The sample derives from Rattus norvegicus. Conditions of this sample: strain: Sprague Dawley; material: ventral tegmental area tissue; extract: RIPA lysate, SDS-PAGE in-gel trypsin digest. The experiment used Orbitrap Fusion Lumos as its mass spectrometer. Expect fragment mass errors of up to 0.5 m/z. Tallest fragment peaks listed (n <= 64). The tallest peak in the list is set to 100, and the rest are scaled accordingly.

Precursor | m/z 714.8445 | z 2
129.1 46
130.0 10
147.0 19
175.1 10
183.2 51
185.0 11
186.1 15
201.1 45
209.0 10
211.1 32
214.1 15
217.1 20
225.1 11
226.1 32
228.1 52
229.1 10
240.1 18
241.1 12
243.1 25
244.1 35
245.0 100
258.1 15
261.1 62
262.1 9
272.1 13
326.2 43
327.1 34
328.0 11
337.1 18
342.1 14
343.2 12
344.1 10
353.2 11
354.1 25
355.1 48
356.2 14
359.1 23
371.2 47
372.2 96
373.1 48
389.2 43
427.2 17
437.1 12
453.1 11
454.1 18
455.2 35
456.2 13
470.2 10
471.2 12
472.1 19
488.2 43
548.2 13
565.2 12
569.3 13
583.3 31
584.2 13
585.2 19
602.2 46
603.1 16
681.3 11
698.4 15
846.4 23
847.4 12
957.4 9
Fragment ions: y2 (261.1), a2 (183.2), y3-H2O (371.2), y1-H2O (129.1), y5 (602.2), y3 (389.2), y4 (488.2), b3 (326.2), b4 (455.2), b2 (211.1), b5 (583.3), y2-H2O (243.1), y7 (846.4), y1 (147.0), y5-NH3 (585.2), a4 (427.2), y5 isotope (603.1), y6-NH3 (698.4), b4 isotope (456.2), b5 isotope (584.2), y4-NH3 (471.2), b4-H2O (437.1), b5-H2O (565.2), y7 isotope (847.4), y4-H2O (470.2)
Sequences that fit:
1. (-h2o)-EVDEQMLNVQNK (0.99)
Monoisotopic mass: 1427.6715 Da
Error: +2.1 ppm
Explained intensity: 44%
Backbone bonds with an ion: 9 of 11
Neutral mass: 1427.674 Da
Order taken from the database: E1-V2, M6-L7